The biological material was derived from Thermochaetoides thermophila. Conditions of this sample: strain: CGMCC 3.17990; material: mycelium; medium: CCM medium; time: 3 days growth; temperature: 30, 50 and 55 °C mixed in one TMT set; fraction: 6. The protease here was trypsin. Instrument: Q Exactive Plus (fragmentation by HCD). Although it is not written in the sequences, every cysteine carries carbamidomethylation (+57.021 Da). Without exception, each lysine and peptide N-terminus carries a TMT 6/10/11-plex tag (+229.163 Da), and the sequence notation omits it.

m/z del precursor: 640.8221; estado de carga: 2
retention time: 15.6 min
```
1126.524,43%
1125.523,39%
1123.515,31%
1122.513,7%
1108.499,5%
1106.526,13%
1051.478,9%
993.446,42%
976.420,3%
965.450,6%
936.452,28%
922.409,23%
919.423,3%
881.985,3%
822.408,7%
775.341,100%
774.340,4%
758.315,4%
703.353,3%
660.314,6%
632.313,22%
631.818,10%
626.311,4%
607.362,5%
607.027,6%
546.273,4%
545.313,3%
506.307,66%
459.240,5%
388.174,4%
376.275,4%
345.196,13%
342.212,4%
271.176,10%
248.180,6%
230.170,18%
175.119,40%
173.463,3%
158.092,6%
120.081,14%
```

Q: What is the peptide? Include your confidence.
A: DNSNDFAIR
Posterior probability: 0.99

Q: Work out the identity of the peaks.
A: 175.119 y1, 506.307 y4, 822.408 y7, 936.452 y8, 345.196 b1, 459.240 b2, 546.273 b3, 660.314 b4, 775.341 b5, 922.409 b6, 993.446 b7, 1106.526 b8, 158.092 y1-NH3, 271.176 y2-NH3, 342.212 y3-NH3, 919.423 y8-NH3, 758.315 b5-NH3, 976.420 b7-NH3, 965.450 a7, 631.818 parent-H2O++, 632.313 parent-NH3++, 120.081 F immonium, 230.170 tag ion

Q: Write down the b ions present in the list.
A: b1, b2, b3, b4, b5, b6, b7 and b8.

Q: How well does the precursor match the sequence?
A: The expected m/z is 640.8253, making the error -4.9 ppm.